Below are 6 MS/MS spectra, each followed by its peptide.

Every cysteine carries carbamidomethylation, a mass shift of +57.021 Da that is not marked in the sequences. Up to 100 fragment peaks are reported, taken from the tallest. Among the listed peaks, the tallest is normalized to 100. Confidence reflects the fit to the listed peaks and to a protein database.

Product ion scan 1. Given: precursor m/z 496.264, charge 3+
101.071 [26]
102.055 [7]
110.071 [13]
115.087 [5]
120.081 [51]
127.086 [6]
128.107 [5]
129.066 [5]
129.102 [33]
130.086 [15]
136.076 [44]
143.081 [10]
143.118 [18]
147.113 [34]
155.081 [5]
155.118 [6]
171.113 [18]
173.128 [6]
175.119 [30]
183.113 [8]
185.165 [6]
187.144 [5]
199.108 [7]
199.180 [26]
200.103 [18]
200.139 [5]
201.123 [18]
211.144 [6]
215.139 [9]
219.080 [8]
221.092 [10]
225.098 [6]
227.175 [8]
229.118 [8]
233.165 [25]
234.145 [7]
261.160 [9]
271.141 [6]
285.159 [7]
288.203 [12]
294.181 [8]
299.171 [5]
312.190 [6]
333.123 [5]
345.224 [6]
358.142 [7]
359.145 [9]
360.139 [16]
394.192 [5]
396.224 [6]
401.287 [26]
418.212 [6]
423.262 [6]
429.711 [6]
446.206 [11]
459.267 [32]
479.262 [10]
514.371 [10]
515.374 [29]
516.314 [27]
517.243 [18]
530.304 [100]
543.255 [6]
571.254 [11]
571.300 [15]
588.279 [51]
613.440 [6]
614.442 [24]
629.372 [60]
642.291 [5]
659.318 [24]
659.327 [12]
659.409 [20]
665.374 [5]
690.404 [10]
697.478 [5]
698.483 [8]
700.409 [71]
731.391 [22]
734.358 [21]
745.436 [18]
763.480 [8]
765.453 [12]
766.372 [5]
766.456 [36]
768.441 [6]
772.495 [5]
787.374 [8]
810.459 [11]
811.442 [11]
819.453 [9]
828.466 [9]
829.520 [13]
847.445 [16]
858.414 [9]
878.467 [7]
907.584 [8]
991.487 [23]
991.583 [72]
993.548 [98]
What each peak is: 175.119 y1, 345.224 y3, 459.267 y4, 530.304 y5, 629.372 y6, 700.409 y7, 828.466 y8, 219.080 b2, 333.123 b3, 446.206 b4, 517.243 b5, 588.279 b6, 659.318 b7, 787.374 b8, 858.414 b9, 811.442 y8-NH3, 155.081 b2-CH4SO, 571.254 b6-NH3, 642.291 b7-NH3, 418.212 a4, 271.141 internal-AAQ, 299.171 internal-ANI, 101.071 Q immonium
Ranking:
1. M[+15.9949]ANIAAAQAVANAVR - very strong
Bonds covered: 12 of 14

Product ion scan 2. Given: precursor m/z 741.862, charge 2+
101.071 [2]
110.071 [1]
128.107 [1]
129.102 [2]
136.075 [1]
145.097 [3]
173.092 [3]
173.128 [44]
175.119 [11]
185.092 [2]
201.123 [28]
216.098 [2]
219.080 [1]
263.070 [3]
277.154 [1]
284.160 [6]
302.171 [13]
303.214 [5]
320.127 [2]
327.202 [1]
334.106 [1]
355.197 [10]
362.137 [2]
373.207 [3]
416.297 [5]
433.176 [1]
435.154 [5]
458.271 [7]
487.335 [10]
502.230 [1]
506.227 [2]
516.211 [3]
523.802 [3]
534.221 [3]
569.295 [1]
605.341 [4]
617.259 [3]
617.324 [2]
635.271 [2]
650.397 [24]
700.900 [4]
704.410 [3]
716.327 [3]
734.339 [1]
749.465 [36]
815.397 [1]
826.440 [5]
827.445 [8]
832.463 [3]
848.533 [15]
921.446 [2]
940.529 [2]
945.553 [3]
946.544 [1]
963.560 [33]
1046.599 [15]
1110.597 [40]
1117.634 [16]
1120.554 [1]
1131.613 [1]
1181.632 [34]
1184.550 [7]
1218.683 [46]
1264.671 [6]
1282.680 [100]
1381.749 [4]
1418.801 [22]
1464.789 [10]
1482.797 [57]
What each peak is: 175.119 y1, 458.271 y4, 605.341 y5, 704.410 y6, 832.463 y7, 945.553 y8, 1131.613 y10, 101.071 Q immonium
Ranking:
1. M[+15.9949]GM[+15.9949]DALQVFPVSR - strong
Bonds covered: 7 of 12

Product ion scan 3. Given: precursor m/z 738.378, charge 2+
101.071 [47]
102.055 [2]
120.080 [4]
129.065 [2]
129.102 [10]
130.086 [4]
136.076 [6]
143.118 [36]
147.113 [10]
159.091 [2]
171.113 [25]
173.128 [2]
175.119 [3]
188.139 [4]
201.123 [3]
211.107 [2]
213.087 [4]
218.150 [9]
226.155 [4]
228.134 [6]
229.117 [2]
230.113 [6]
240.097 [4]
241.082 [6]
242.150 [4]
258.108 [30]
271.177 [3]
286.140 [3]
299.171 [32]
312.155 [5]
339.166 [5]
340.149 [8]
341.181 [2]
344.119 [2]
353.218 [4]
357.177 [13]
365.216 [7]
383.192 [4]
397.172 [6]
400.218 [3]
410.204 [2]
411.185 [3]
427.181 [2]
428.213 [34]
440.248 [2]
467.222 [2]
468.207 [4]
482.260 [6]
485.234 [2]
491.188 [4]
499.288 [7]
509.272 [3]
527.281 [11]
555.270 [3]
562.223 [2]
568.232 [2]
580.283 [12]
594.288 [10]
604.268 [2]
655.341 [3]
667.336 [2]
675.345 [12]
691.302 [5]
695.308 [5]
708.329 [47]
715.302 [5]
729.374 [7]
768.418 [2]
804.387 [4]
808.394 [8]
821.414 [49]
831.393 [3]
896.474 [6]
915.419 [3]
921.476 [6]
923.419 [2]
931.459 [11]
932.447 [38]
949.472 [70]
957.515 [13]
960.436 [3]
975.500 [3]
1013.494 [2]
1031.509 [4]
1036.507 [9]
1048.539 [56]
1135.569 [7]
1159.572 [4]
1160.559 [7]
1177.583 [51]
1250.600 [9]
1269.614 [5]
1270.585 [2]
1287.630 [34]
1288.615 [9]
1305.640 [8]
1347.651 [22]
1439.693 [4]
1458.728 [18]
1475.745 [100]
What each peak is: 147.113 y1, 218.150 y2, 365.216 y3, 594.288 y5, 708.329 y6, 821.414 y7, 949.472 y8, 1048.539 y9, 1177.583 y10, 1305.640 y11, 171.113 b2, 299.171 b3, 428.213 b4, 527.281 b5, 655.341 b6, 768.418 b7, 129.102 y1-H2O, 130.086 y1-NH3, 201.123 y2-NH3, 691.302 y6-NH3, 804.387 y7-NH3, 931.459 y8-H2O, 932.447 y8-NH3, 1031.509 y9-NH3, 1159.572 y10-H2O, 1160.559 y10-NH3, 1287.630 y11-H2O, 1288.615 y11-NH3, 410.204 b4-H2O, 411.185 b4-NH3, 509.272 b5-H2O, 143.118 a2, 271.177 a3, 400.218 a4, 499.288 a5, 729.374 parent-H2O(2+), 1475.745 parent, 211.107 internal-EV-H2O, 228.134 internal-VQ, 229.117 internal-EV, 230.113 internal-QE-CO, 240.097 internal-QE-H2O, 242.150 internal-LQ, 258.108 internal-QE, 339.166 internal-QEV-H2O, 344.119 internal-NDN, 357.177 internal-QEV, 485.234 internal-QEVQ, 491.188 internal-NDNF, 101.071 Q immonium, 102.055 E immonium, 120.080 F immonium
Ranking:
1. GLQEVQINDNFAK - strong
Bonds covered: 10 of 12

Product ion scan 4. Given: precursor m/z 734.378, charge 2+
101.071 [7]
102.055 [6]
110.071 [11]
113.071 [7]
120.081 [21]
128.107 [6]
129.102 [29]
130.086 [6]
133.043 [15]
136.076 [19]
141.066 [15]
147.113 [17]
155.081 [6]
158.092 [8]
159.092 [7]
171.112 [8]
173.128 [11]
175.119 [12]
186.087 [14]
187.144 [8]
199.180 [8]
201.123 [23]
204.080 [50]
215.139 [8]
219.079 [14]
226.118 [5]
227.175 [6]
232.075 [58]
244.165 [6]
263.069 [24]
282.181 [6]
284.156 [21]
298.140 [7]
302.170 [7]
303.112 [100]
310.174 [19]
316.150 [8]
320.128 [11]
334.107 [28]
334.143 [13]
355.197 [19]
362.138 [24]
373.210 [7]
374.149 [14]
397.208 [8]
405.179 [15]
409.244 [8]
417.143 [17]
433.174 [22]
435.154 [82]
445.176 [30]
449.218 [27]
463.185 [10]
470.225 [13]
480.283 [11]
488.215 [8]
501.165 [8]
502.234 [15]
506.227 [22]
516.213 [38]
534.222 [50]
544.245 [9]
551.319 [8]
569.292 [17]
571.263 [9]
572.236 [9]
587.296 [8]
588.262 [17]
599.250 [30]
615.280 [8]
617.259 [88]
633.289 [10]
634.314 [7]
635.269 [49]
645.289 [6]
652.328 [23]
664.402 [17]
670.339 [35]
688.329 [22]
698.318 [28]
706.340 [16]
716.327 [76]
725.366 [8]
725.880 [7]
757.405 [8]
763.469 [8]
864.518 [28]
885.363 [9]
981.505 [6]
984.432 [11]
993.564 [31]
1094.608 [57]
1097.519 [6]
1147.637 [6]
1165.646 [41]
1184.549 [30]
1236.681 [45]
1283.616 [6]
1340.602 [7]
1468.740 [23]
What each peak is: 147.113 y1, 310.174 y2, 409.244 y3, 480.283 y4, 551.319 y5, 664.402 y6, 763.469 y7, 864.518 y8, 993.564 y9, 1094.608 y10, 1165.646 y11, 1236.681 y12, 232.075 b2, 303.112 b3, 374.149 b4, 129.102 y1-H2O, 130.086 y1-NH3, 1147.637 y11-H2O, 133.043 a1, 204.080 a2, 102.055 E immonium, 136.076 Y immonium
Ranking:
1. CAAATETVLAAVYK - very strong
Bonds covered: 12 of 13

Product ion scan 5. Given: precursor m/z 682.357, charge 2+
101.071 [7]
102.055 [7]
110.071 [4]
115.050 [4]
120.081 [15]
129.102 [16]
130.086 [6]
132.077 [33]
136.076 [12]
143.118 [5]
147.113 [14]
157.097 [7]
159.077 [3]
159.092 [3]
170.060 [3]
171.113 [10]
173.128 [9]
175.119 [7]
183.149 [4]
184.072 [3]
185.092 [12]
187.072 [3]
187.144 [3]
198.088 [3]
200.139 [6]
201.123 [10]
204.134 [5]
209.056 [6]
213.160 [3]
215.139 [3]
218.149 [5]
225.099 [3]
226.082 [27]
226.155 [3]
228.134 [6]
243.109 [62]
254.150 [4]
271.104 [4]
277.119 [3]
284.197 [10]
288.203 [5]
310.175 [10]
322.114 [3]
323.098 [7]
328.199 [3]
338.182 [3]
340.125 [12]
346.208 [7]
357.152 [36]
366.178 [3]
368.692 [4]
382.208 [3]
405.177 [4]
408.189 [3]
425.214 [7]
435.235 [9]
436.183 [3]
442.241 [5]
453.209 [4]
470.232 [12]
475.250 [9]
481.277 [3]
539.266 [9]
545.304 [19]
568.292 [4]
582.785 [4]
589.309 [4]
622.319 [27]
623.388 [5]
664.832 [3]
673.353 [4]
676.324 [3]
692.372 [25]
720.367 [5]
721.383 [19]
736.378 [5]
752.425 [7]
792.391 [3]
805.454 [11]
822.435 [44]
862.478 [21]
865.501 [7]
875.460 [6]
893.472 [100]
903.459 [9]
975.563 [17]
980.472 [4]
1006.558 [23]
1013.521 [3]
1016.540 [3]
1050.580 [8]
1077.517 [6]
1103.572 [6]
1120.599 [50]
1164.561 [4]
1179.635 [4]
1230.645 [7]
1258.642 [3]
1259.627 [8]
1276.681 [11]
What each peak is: 147.113 y1, 218.149 y2, 346.208 y3, 475.250 y4, 622.319 y5, 721.383 y6, 822.435 y7, 893.472 y8, 1006.558 y9, 1120.599 y10, 243.109 b2, 357.152 b3, 470.232 b4, 129.102 y1-H2O, 130.086 y1-NH3, 200.139 y2-H2O, 201.123 y2-NH3, 328.199 y3-H2O, 875.460 y8-H2O, 1103.572 y10-NH3, 1230.645 y11-H2O, 225.099 b2-H2O, 226.082 b2-NH3, 340.125 b3-NH3, 453.209 b4-NH3, 442.241 a4, 228.134 internal-NI, 277.119 internal-FE, 405.177 internal-FEQ, 101.071 Q immonium, 102.055 E immonium, 120.081 F immonium
Ranking:
1. NQNIATVFEQAK selected as M+1 - strong
Bonds covered: 10 of 11

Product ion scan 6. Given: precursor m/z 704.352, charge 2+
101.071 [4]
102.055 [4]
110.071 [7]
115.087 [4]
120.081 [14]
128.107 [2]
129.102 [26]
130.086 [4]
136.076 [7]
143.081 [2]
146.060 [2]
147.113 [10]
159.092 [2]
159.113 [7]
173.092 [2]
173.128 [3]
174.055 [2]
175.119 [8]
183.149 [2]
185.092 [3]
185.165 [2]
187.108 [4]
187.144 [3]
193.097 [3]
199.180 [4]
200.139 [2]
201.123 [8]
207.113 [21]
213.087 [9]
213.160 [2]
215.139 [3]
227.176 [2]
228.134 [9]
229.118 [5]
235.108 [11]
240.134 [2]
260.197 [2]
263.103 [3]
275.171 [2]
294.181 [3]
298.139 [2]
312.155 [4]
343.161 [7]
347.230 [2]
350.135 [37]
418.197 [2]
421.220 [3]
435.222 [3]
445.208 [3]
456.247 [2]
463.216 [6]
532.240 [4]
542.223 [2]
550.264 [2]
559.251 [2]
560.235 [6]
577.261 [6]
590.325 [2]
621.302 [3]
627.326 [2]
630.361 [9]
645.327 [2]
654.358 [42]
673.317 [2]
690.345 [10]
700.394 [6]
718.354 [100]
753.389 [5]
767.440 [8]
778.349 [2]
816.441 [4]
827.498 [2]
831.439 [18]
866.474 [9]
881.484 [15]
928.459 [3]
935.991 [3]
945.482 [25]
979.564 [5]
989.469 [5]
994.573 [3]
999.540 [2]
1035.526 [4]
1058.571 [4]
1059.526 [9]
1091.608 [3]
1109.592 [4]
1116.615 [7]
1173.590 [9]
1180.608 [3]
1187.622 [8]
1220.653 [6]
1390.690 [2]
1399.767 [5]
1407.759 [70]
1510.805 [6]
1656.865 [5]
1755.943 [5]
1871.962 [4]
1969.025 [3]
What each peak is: 175.119 y1, 421.220 y3, 550.264 y4, 621.302 y5, 718.354 y6, 831.439 y7, 945.482 y8, 1058.571 y9, 1173.590 y10, 235.108 b2, 350.135 b3, 463.216 b4, 577.261 b5, 690.345 b6, 654.358 y6-CH4SO, 767.440 y7-CH4SO, 881.484 y8-CH4SO, 928.459 y8-NH3, 994.573 y9-CH4SO, 1109.592 y10-CH4SO, 445.208 b4-H2O, 559.251 b5-H2O, 560.235 b5-NH3, 673.317 b6-NH3, 207.113 a2, 435.222 a4, 298.139 internal-PAE, 343.161 internal-DLN, 456.247 internal-DLNL, 102.055 E immonium, 120.081 F immonium
Ranking:
1. SFDLNLPAEM[+15.9949]VR - very strong
Bonds covered: 9 of 11

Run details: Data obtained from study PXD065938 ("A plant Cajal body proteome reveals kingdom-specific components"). Species sampled: Nicotiana benthamiana. Proteolysis: trypsin. Where isotope peaks gave a fragment's charge, it was converted to its singly charged m/z.